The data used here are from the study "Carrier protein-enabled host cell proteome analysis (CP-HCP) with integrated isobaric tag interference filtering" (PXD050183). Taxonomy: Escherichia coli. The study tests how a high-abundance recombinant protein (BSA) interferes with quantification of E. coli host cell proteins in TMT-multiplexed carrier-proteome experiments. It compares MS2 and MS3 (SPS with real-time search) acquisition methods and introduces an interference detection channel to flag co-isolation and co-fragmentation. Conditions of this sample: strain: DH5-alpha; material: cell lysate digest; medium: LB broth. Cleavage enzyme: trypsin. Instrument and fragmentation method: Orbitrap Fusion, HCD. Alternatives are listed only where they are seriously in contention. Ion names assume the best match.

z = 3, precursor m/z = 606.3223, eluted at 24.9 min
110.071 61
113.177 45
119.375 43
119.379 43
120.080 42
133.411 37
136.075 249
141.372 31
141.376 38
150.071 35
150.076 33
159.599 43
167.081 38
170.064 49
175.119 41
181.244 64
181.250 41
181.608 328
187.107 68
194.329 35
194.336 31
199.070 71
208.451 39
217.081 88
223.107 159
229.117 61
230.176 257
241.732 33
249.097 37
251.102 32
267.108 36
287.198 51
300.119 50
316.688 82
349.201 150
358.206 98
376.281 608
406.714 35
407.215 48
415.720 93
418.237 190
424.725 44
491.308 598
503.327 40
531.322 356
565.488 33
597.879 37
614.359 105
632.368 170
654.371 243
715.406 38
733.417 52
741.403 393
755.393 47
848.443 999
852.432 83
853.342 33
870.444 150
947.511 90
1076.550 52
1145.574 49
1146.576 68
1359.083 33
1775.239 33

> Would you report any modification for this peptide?
Yes, the peptide is modified: a TMT 6/10/11-plex tag on the N-terminus and a TMT 6/10/11-plex tag on K12.

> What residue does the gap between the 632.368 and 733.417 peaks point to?
Between the peaks lies a gap of 101.049, matching threonine (T), for which the residue mass is 101.048.

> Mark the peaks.
136.075  immonium Y
287.198  b1
376.281  y1
418.237  b2
491.308  y2
503.327  a3
531.322  b3
614.359  b4-H2O
632.368  b4
654.371  y3
715.406  b5-H2O
733.417  b5
741.403  y4
848.443  b6
852.432  y5-H2O
870.444  y5
947.511  b7
1076.550  b8
1145.574  b9-H2O
1146.576  b9-H2O+i

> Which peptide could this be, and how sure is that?
[TMT6plex]-GMLTTDVESYDK[TMT6plex] (prob. 0.99)

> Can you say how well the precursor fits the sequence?
The error is +6.6 ppm, given a calculated m/z of 606.3183.